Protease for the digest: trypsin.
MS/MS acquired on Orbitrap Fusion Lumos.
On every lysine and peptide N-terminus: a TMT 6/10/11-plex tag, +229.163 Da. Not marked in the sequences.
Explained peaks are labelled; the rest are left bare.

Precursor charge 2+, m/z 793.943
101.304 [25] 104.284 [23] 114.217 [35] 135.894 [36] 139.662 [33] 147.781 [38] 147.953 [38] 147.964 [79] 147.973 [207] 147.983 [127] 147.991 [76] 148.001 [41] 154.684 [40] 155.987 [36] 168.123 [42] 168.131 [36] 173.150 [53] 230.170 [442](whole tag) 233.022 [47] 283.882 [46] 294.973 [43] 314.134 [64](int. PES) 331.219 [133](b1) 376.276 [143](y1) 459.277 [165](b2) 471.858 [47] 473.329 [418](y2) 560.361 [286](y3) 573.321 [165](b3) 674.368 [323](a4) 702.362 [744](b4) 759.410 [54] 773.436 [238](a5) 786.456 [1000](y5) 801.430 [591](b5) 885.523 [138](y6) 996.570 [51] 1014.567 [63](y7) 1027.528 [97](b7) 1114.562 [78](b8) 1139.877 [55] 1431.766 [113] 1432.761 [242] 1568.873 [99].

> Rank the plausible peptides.
TQNEVPESPK (confidence 99%)

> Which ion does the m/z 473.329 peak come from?
That's y2 at m/z 473.329, in other words the last 2 residues (PK), charge 1+.

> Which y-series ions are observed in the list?
y1, y2, y3, y5, y6 and y7.